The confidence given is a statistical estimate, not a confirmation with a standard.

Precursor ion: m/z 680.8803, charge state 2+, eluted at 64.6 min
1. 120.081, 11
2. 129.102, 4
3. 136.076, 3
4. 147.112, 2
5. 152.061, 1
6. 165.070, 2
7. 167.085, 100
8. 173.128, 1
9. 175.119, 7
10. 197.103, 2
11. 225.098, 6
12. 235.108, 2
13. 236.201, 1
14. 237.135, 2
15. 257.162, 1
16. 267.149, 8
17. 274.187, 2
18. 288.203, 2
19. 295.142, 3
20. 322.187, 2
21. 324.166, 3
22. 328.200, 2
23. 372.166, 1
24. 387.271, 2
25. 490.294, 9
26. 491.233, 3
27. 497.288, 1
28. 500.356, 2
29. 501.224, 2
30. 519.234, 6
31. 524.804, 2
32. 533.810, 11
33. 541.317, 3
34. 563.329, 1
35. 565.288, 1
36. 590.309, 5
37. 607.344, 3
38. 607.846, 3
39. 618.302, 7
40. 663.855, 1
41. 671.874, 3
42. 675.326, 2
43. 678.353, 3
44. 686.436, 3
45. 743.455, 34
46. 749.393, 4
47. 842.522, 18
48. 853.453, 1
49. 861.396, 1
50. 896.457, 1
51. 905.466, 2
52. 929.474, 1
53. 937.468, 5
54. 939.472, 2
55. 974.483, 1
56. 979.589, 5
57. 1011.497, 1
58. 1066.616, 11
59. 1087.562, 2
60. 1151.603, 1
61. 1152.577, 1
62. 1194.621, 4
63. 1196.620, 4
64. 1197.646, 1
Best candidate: FFSHVGWLLVR, secure, 99%
Modifications: none | Elemental formula: C68H97N17O13 | Monoisotopic mass: 1359.7452 Da | Precursor mass error: +0.6 ppm | Intensity explained: 52% | From protein: Stearoyl-CoA desaturase (SCD, O00767) | Location: 178-188 | Taxon: Homo sapiens | Termini: one end was not made by the enzyme
Fragment annotation: 120.081 [immonium F], 175.119 [y1+], 197.103 [int SH-CO], 225.098 [int SH], 235.108 [int FS], 237.135 [int HV], 257.162 [y2-NH3+], 267.149 [a2+], 274.187 [y2+], 295.142 [b2+], 324.166 [int SHV], 372.166 [int FSH], 387.271 [y3+], 490.294 [y8++], 500.356 [y4+], 501.224 [b4-H2O+], 519.234 [b4+], 524.804 [y9-H2O++], 533.810 [y9++], 590.309 [a5+], 607.344 [y10++], 607.846 [y10++ isotope], 618.302 [b5+], 671.874 [p-H2O++], 675.326 [b6+], 686.436 [y5+], 743.455 [y6+], 842.522 [y7+], 861.396 [b7+], 974.483 [b8+], 979.589 [y8+], 1066.616 [y9+], 1087.562 [b9+]

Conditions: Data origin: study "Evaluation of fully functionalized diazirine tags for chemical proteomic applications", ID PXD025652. The biological source of the sample is Homo sapiens. Cleaved with trypsin. Note that the data were acquired on Orbitrap Fusion Lumos with HCD fragmentation.